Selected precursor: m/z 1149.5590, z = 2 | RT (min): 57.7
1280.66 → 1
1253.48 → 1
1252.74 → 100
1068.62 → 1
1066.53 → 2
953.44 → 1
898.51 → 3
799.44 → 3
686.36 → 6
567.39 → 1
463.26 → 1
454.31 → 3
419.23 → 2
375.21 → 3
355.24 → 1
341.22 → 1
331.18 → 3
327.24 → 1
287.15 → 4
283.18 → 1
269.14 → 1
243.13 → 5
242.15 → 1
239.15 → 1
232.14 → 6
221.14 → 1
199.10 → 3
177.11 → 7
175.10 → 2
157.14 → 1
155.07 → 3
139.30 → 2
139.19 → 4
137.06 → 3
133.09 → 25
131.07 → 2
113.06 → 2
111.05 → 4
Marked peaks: y_8 = 953.44 | y_9 = 1066.53 | y_11 = 1280.66
Peptide call: MIDDDSEIVTIIYGENTNQK
Certainty: 60%
Could also be: none
Neutral mass: 2297.103 Da

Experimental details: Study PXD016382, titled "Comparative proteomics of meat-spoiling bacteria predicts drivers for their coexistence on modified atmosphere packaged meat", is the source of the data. Experimental condition: material: bacterial cells; medium: meat simulation medium; time: exponential growth phase. Proteolysis: trypsin. The measurements used Q Exactive HF-X as the mass spectrometer and HCD for fragmentation.